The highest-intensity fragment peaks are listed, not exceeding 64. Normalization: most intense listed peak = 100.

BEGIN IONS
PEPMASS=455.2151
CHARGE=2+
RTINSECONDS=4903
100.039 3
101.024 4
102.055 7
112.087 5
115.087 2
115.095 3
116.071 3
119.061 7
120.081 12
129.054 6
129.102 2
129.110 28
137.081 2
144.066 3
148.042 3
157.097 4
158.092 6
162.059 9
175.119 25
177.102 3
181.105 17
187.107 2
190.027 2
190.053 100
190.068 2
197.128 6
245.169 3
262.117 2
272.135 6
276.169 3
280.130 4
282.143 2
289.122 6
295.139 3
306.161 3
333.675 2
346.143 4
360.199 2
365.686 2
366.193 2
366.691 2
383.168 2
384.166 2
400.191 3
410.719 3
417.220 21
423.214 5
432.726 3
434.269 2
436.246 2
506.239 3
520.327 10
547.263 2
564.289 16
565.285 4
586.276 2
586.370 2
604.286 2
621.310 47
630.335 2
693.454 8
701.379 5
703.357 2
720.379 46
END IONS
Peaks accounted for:
- 175.119: y1
- 360.199: y3
- 417.220: y4
- 564.289: y5
- 621.310: y6
- 720.379: y7
- 190.053: b1
- 289.122: b2
- 346.143: b3
- 158.092: y1-NH3
- 272.135: y2-NH3
- 400.191: y4-NH3
- 547.263: y5-NH3
- 604.286: y6-NH3
- 703.357: y7-NH3
- 282.143: b3-CH4SO
- 162.059: a1
- 423.214: parent-CH4SO^2
- 129.102: int VG-CO
- 157.097: int VG
- 262.117: int GFG
- 112.087: Imm-R-NH3
- 120.081: Imm-F
Leading candidate: (ac)-M(ox)VGFGANR
Confidence in the match: 99%
Competing matches: none
Chemical formula: C38H60N12O12S | Calculated mass: 908.4174 Da | Precursor mass error: -2.0 ppm | Matched intensity: 65% | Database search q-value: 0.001 | From protein: Protein GOLM2 (GOLM2, Q6P4E1) | Location: 1-8 | Protein's organism: Homo sapiens

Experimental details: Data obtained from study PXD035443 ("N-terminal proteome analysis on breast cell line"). Biological source: Homo sapiens. The sample: material: cells; extract: N-terminal peptide enrichment; fraction: high-pH reversed-phase fraction 04. The protease here was trypsin. Instrument: Q Exactive, HCD.